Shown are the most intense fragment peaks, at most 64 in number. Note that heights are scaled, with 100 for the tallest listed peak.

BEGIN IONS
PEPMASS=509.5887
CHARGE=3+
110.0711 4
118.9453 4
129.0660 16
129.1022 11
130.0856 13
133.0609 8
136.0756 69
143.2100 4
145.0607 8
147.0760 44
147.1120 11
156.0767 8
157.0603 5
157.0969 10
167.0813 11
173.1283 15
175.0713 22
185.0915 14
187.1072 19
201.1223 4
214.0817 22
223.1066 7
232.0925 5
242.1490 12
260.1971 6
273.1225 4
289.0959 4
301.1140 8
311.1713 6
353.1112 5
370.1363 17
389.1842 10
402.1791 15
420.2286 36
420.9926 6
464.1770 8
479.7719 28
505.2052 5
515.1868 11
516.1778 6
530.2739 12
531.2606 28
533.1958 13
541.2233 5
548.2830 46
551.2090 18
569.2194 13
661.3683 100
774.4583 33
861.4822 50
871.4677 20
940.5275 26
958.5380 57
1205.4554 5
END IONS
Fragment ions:
147.11  y1 +K
260.20  y2 +L
420.23  y3 +C[+57.0215]
548.28  y4 +Q
661.37  y5 +L
774.46  y6 +L
861.48  y7 +S
958.54  y8 +P
479.77  y8 2+
175.07  b2 +SS
232.09  b3 +G
569.22  b6 +SSY
129.10  y1-H2O
130.09  y1-NH3
530.27  y4-H2O
531.26  y4-NH3
940.53  y8-H2O
157.06  b2-H2O
214.08  b3-H2O
301.11  b4-H2O
551.21  b6-H2O
147.08  a2
541.22  a6
145.06  int. SG
157.10  int. PS-CO
167.08  int. PS-H2O
173.13  int. SL-CO
185.09  int. PS
201.12  int. SL
242.15  int. LQ
289.10  int. QC[+57.0215]
402.18  int. LQC[+57.0215]
136.08  immonium Y
Leading candidate: SSGSSYPSLLQC[+57.0215]LK (very strong)
Mods: carbamidomethylation on C12; Precursor error: -0.2 ppm; Intensity explained: 80%; Cleavages seen: 10 of 13; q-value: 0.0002; From protein: Trypsin (P00761); Residues: 134-147; Species: Sus scrofa

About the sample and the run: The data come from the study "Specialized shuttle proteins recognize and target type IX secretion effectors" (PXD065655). The sample under study is from Flavobacterium johnsoniae. Sample conditions: strain: CJ1827 (streptomycin-resistant derivative of ATCC 17061); material: cell lysate; medium: Casitone Yeast Extract (CYE); extract: anti-GFP co-immunoprecipitation after DSSO cross-linking. Proteins were digested with trypsin. Measured on Q Exactive Plus. Where isotope peaks gave a fragment's charge, it was converted to its singly charged m/z.